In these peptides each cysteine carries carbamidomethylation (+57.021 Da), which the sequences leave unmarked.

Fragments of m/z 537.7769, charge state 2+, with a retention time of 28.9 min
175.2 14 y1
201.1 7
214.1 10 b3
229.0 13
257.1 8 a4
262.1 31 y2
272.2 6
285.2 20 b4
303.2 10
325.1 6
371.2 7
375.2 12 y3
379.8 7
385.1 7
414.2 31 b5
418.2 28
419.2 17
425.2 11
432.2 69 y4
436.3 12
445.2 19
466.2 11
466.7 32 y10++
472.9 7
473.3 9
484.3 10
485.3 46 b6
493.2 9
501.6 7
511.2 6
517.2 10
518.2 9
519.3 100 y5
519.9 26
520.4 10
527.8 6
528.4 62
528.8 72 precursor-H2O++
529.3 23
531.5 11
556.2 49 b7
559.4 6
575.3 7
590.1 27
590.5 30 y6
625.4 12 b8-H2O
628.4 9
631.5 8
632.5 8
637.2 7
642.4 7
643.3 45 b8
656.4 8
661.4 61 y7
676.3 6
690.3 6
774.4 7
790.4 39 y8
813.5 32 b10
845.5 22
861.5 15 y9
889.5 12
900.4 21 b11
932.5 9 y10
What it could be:
1) AAAAEAASGLSR 0.99
Precursor error: -6.8 ppm | Matched intensity: 60% | Cleavages seen: 10 of 11 | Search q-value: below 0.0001 | Source protein: PKZILLA-2 giant polyketide synthase (PKZILLA-2, A0AB34JL72) | Taxon: Prymnesium parvum | Measured neutral mass: 1073.539 Da

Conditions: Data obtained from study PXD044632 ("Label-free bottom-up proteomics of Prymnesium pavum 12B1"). The origin of the sample is Prymnesium parvum. Digestion enzyme: trypsin. MS/MS on Orbitrap Fusion, fragmentation by CID. Low-resolution MS/MS; allow 0.5 m/z on fragment masses.